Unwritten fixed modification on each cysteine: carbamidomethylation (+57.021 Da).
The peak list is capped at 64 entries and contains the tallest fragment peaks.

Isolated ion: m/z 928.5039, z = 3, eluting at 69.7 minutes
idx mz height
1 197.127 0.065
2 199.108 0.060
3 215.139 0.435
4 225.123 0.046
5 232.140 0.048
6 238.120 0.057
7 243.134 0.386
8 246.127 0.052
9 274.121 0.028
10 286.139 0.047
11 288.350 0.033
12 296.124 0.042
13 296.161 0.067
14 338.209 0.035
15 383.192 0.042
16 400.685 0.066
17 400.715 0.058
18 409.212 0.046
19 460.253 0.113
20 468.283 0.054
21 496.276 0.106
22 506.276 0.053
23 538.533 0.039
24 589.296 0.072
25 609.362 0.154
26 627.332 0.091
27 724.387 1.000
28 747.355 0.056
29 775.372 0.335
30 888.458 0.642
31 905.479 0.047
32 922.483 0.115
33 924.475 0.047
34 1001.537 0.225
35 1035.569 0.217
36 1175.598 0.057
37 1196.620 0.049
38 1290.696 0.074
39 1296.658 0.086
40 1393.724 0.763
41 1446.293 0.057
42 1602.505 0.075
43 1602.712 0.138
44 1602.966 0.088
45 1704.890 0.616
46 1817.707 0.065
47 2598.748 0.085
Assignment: EILPPTSIIDPTLPTGHIIWEGGAQK (high, 90%)
PTMs: none | Theoretical neutral mass: 2782.4905 Da | Precursor error: -0.2 ppm | Matched intensity: 61% | Bond coverage: 9 of 25 | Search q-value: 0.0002 | Order not fixed by the main ion series: E1-I2, L3-D10, P11-L13, T15-H17, G22-K26
Peak annotations:
199.108 → PT internal
215.139 → a2
225.123 → b2-18
243.134 → b2
286.139 → PTS internal
296.161 → PPT internal
338.209 → b3-18
383.192 → PPTS internal
460.253 → y5
496.276 → PPTSI internal
506.276 → PTGHI internal
589.296 → y6
609.362 → PPTSII internal
627.332 → PTSIID internal
775.372 → y7
888.458 → y8
1001.537 → y9
1296.658 → y12
1393.724 → y13
1704.890 → y16

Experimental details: Organism of origin: Schistosoma mansoni. Experimental condition: material: esophageal fragment; time: adult, 45 days after mouse infection. The peptides result from digestion with trypsin.